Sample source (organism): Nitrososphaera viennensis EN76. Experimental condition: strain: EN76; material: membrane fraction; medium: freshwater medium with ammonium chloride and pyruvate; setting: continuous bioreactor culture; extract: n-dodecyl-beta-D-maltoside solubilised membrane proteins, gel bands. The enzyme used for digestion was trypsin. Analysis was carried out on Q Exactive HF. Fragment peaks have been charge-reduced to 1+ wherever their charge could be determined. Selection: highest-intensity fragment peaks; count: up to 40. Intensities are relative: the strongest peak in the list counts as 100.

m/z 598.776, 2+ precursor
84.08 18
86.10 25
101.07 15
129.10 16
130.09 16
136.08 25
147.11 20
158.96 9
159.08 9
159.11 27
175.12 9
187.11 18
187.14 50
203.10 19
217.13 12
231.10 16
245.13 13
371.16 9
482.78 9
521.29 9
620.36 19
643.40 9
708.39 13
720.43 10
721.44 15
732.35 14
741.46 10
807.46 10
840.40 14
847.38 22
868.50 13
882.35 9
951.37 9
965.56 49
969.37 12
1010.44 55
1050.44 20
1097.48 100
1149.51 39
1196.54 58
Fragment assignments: 147.11 -> y1 +K; 732.35 -> y6; 847.38 -> y7 +D; 1010.44 -> y8 +Y; 1097.48 -> y9 +S; 187.11 -> b2 +VS; 1050.44 -> b9; 129.10 -> y1-18; 130.09 -> y1-17; 159.11 -> a2; 1196.54 -> p; 84.08 -> immonium K-17; 136.08 -> immonium Y
Candidate peptides: {"VSYDFTVTDK, carrying a sodium ion in place of a proton (+21.982 Da) at an undetermined site": "90%"}
Protein's organism: Nitrososphaera viennensis; Observed mass: 1195.537 Da